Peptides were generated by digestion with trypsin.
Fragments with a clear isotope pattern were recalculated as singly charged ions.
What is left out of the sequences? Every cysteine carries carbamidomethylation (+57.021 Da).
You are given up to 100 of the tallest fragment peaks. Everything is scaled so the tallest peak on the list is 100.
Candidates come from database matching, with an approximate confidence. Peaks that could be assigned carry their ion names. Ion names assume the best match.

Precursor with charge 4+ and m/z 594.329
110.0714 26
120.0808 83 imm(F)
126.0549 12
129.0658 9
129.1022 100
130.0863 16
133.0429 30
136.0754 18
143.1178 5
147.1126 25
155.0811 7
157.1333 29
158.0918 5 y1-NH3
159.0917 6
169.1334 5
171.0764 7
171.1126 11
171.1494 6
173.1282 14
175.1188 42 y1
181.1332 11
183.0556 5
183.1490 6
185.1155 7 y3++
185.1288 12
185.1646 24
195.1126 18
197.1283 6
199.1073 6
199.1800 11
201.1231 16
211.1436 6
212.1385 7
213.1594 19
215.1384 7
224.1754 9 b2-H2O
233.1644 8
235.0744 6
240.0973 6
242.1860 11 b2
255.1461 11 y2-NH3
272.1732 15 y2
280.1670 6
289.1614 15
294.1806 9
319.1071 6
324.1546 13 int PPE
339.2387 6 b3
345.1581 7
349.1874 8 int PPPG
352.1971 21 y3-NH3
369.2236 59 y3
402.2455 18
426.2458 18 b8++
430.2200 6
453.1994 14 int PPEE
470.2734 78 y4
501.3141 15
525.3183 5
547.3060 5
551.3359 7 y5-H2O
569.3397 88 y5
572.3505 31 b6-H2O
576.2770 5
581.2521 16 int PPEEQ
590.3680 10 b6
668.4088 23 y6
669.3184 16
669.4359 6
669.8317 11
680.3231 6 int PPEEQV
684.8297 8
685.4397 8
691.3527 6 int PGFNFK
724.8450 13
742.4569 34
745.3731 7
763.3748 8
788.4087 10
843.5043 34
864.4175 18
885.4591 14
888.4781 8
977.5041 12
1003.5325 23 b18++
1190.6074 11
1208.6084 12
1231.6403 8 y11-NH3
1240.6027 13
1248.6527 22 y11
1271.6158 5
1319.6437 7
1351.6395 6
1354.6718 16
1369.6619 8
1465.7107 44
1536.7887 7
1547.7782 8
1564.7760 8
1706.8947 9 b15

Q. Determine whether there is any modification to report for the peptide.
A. No, none.

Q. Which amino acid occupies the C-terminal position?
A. Arginine (R)

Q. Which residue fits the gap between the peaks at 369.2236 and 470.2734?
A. The gap comes to 101.0498. The residue that fits is threonine (T), residue mass 101.0477.

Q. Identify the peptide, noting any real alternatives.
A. KLPPPGFNFKPPEEQVVTPPR (0.99)

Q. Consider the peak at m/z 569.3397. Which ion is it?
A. The peak at m/z 569.3397 is assigned to y5, which represents the last 5 residues (VTPPR), charge 1+.

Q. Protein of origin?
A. mitogen-activated protein kinase kinase (SFRICE_032701, A0A2H1VVK4, Spodoptera frugiperda), residues 5 to 25 (shared; other genes: 1).